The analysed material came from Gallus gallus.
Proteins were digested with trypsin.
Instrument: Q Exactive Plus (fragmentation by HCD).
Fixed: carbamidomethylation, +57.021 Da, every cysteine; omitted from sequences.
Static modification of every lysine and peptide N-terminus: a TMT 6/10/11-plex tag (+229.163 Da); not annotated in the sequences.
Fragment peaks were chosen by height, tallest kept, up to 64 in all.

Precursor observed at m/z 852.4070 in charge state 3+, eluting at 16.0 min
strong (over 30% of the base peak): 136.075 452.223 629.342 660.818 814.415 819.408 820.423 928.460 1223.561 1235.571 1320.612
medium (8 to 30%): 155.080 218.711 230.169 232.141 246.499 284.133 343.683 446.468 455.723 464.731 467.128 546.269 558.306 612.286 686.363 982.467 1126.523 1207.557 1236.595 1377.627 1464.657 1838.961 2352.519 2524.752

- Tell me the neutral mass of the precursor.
  The neutral mass is 2554.199 Da, from (m/z − 1.00728) × 3.

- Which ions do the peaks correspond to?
  y8 = 819.408; y13++ = 660.818; y12 = 1223.561; imm(Y) = 136.075; b8 = 928.460; b5 = 629.342; b11 = 1235.571; b7 = 814.415; y4 = 452.223; y13 = 1320.612; y15 = 1464.657; y9 = 982.467; y11 = 1126.523; y14 = 1377.627; y12++ = 612.286; whole tag = 230.169; b6 = 686.363; b4 = 558.306; internal-PG = 155.080; y2 = 232.141

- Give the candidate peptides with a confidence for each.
  SSPGAGQNYSGPPGSYPAAQGYGR
Chance of being right: 99%
Not ruled out: none in contention

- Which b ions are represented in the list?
  b4, b5, b6, b7, b8 and b11.

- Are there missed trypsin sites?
  No missed cleavages.

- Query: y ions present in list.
  y2, y4, y8, y9, y11, y12, y13, y14 and y15.